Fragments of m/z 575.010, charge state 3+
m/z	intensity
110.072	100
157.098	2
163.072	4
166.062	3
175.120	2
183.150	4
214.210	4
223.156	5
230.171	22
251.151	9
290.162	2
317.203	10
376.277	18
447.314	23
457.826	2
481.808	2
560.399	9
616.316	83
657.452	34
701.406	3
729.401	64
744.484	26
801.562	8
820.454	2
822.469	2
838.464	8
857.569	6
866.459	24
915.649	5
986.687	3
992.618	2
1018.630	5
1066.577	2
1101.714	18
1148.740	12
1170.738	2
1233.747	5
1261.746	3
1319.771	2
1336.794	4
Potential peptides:
1. (tmt)-SPSDLHISPLAK(tmt) | 0.99
PTMs: a TMT 6/10/11-plex tag on the N-terminus and a TMT 6/10/11-plex tag on K12
Calculated mass: 1722.0082 Da
Species: Homo sapiens
Neutral mass: 1722.008 Da
Order not fixed by the main ion series: P2-D4
Interpreted peaks:
y1: 376.277
y2: 447.314
y3: 560.399
y4: 657.452
y5: 744.484
y6: 857.569
b1: 317.203
b4: 616.316
b5: 729.401
b6: 866.459
b8: 1066.577
a5: 701.406
a6: 838.464
int. LH-CO: 223.156
int. LH: 251.151
imm. H: 110.072
whole tag: 230.171

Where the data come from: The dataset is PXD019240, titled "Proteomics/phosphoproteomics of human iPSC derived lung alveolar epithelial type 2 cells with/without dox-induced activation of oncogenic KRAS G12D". The sample is from Homo sapiens. The enzyme used for digestion was trypsin. Data acquired on Q Exactive HF-X. Charge deconvolution was applied to those fragments whose charge was readable.